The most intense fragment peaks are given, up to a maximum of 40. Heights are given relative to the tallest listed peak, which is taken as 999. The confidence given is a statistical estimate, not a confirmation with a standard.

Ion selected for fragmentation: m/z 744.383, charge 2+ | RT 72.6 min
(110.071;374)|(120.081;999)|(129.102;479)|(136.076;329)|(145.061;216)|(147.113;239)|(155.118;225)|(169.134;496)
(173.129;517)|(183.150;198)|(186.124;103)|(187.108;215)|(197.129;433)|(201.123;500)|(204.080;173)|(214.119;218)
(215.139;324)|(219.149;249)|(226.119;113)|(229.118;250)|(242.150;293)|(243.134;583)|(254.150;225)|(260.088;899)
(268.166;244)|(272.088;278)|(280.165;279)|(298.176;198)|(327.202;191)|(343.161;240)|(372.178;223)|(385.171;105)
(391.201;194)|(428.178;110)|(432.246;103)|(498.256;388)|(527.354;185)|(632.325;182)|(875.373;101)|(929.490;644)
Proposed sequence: SGDVSIPSLAEVEGK
Assignment confidence: high, 90%
Mods: none
Share of listed intensity explained: 33%
Backbone bonds with an ion: 6 of 14
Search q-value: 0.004
Protein: 2-isopropylmalate synthase (LEU4, P06208)
Location: 597-611
Order not shown by the fragments: S1-G2, V4-I6, P7-L9, A10-E11, V12-G14
Identified fragments: 129.10 -> y1-18 | 145.06 -> b2 | 147.11 -> y1 | 186.12 -> y2-18 | 187.11 -> y2-17 | 260.09 -> b3 | 280.17 -> internal SIP-18 | 298.18 -> internal SIP | 428.18 -> b5-18 | 432.25 -> y4 | 498.26 -> internal PSLAE | 632.33 -> y6 | 929.49 -> y9

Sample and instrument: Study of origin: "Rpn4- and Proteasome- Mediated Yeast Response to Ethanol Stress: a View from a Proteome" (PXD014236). Sample organism: Saccharomyces cerevisiae. Experimental condition: medium: YPD. Proteins were digested with trypsin. Mass spectrometer used: Q Exactive HF.